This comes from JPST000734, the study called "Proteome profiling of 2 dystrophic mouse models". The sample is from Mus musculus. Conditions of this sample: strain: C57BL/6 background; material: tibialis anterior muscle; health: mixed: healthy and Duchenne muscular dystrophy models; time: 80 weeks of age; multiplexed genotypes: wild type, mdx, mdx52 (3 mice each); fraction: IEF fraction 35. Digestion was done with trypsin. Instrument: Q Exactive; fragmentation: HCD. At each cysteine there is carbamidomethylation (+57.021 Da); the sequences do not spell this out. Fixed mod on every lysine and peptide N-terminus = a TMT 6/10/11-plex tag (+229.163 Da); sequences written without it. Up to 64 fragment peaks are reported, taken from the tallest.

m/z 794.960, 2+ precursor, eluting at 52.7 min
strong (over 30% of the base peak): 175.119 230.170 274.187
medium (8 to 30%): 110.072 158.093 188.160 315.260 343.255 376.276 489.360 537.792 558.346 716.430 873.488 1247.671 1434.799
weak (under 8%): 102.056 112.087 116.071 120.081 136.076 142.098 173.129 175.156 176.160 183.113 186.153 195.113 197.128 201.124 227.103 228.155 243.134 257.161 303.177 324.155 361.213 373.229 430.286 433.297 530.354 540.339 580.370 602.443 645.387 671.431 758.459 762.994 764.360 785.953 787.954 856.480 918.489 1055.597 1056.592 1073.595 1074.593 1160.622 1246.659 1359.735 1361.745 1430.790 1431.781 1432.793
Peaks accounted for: 102.056 = imm E, 112.087 = imm R-NH3, 158.093 = y1-NH3, 173.129 = internal LS-CO, 175.119 = y1, 183.113 = internal LS-H2O, 201.124 = internal LS, 230.170 = whole tag, 243.134 = internal LE, 257.161 = y2-NH3, 274.187 = y2, 315.260 = a1, 343.255 = b1, 430.286 = b2, 530.354 = a3, 540.339 = b3-H2O, 558.346 = b3, 671.431 = b4, 716.430 = y6, 758.459 = b5, 785.953 = precursor-H2O(2+), 873.488 = b6, 918.489 = y8, 1055.597 = b8-H2O, 1073.595 = b8, 1074.593 = b8 isotope, 1246.659 = y11
Proposed peptide: ISQLSDLSLEVR (high, 99%)
Molecular formula: C66[13C]4H122N17[15N]O23
Matched intensity: 68%
Cleavages seen: 9 of 11
Source protein: Hemicentin-2 (Hmcn2, A2AJ76)
Location: 565-576
Neutral mass: 1587.905 Da
Order not fixed by the main ion series: L7-S8, L9-E10